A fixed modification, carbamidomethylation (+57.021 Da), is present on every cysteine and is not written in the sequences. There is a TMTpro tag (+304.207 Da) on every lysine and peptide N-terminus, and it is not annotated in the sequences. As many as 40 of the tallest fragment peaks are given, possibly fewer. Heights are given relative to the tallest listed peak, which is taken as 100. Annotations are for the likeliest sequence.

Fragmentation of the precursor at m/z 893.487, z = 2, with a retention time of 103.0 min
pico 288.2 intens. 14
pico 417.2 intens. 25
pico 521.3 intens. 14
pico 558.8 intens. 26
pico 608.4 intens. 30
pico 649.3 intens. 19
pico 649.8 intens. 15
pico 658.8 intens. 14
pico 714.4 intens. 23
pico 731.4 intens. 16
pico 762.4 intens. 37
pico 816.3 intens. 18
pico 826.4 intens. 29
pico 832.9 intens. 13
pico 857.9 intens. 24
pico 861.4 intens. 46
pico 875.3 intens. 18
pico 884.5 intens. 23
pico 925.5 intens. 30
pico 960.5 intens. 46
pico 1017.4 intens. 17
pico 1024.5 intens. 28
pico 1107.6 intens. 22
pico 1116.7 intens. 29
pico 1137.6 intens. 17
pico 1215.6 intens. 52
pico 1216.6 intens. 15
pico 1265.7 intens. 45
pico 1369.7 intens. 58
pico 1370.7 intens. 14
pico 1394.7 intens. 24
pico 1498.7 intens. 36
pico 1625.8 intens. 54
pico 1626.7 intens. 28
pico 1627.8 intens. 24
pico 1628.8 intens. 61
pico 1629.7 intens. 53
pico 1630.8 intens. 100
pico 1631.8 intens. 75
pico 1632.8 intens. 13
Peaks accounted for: 288.2 y2 +IR; 417.2 y3 +E; 826.4 y6 +FFD; 925.5 y7 +V; 1024.5 y8 +V; 1137.6 y9 +L; 1265.7 y11 +GA; 1394.7 y12 +E; 521.3 b2 +SE; 649.3 b4 +GA; 762.4 b5 +L; 861.4 b6 +V; 960.5 b7 +V; 1107.6 b8 +F; 1369.7 b10 +FD; 1498.7 b11 +E; 884.5 parent-H2O^2+; 1370.7 b10 iso1
Proposed sequence: SEGALVVFFDEIR
Match confidence: very high, 99%
Competing matches: none
Calculated monoisotopic mass: 1784.9633 Da; Matched intensity: 42%; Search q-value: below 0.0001; Protein match: Arginine--tRNA ligase (argS, A0A291QCZ5); Residues: 291-303; Species: Streptomyces formicae; Measured neutral mass: 1784.959 Da; Order not fixed by the main ion series: G3-A4, F9-D10, I12-R13

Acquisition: Taxonomy: Streptomyces formicae. Experimental condition: material: whole-cell biomass; medium: SFM agar; time: 5 days growth. Proteins were cut into peptides with trypsin. Precursors were fragmented using CID; instrument: Orbitrap Eclipse. Fragments were measured at unit resolution, so match them within 0.5 m/z.